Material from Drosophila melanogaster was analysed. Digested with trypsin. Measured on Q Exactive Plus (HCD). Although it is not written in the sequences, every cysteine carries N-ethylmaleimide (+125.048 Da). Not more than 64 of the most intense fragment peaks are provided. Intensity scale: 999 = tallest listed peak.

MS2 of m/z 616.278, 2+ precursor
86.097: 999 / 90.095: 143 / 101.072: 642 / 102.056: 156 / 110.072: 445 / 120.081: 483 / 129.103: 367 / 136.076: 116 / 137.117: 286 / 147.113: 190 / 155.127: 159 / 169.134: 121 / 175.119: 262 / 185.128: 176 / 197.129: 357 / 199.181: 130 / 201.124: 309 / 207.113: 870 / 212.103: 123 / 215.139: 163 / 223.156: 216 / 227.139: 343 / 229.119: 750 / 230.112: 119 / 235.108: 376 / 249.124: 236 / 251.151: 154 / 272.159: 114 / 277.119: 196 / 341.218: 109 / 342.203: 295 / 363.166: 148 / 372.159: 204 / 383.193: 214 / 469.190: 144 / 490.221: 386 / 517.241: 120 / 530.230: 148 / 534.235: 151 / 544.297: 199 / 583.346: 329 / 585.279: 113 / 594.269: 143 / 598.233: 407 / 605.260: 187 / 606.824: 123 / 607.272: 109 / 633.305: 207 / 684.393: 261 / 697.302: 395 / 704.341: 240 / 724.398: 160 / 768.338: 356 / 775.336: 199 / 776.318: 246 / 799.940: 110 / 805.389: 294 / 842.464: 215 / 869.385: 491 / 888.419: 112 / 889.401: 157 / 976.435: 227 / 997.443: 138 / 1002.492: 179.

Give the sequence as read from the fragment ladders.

Precursor record: m/z 616.278 | charge 2+ | neutral mass 1230.541 Da.

y series, read from the C-terminus, beginning at water plus a proton (19.018):
y1 175.119: +156.101 = R
y3 469.190: +294.071 = perhaps M(+15.99) + M(+15.99)
y4 598.233: +129.043 = E
y5 697.302: +99.069 = V
y6 768.338: +71.036 = A
y7 869.385: +101.047 = T
y8 997.443: +128.058 = Q
Mass difference, last y ion to MH+: 234.11 = possibly A + Y, or F + S, or H + P

Starting from a proton (1.007), the b series reads from the N-terminus:
b2 235.108: +234.101 = possibly A + Y, or F + S, or H + P
b3 363.166: +128.058 = Q

What the steps support is [gap 234.101]QTAVE[gap 294.071]R; they leave the rest open.

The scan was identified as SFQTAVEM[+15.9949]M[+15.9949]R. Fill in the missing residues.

234.101 = SF (calculated 234.100)
294.071 = M[+15.9949]M[+15.9949] (calculated 294.071)
Calculated mass 1230.537 Da; observed 1230.541 Da.

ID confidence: 99%
Explained peaks: y1 at 175.119 | y3 at 469.190 | y4 at 598.233 | y5 at 697.302 | y6 at 768.338 | y7 at 869.385 | y8 at 997.443 | b2 at 235.108 | b3 at 363.166 | y4-CH4SO at 534.235 | y5-CH4SO at 633.305 | y6-CH4SO at 704.341 | y7-CH4SO at 805.389 | y8-H2O++ at 490.221 | b5-H2O at 517.241 | a2 at 207.113 | p-H2O++ at 607.272 | int(TAV) at 272.159 | Imm-Q at 101.072 | Imm-E at 102.056 | Imm-F at 120.081